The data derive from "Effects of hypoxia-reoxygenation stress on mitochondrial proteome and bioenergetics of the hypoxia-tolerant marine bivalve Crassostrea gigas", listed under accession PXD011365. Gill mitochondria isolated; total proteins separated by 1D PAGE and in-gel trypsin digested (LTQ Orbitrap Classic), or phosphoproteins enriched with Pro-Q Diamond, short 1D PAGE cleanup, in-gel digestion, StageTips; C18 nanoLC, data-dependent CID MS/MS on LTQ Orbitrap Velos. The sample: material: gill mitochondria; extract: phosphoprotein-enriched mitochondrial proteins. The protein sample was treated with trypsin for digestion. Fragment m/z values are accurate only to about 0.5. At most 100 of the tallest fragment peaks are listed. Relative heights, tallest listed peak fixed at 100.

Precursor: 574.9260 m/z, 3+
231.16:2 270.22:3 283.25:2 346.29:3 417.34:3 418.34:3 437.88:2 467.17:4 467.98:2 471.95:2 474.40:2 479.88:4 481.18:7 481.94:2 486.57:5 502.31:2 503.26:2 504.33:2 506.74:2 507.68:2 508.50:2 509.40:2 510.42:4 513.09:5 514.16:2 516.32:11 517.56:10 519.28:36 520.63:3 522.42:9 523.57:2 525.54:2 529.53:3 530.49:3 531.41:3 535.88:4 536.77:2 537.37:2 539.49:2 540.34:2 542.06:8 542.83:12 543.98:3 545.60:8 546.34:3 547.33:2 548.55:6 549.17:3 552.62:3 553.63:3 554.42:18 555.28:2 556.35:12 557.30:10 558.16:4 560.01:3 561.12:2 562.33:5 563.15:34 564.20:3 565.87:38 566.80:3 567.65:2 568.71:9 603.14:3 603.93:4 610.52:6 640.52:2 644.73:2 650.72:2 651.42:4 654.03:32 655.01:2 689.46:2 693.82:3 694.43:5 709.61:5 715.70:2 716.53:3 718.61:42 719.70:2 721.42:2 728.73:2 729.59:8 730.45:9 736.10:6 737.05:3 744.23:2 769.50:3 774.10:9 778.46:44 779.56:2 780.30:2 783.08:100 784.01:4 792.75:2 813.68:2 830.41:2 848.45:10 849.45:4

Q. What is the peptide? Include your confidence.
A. GTEESEESEENKVQK
Est. probability: 99%

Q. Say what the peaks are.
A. 502.31 is y4; 504.33 is b5; 522.42 is y13^3; 554.42 is b10^2; 556.35 is y14^3; 654.03 is y11^2; 718.61 is y12^2; 774.10 is y13-18^2; 783.08 is y13^2

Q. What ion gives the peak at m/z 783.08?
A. At m/z 783.08: y13^2, corresponding to the last 13 residues (EESEESEENKVQK), charge 2+.

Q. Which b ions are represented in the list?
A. b5 and b10.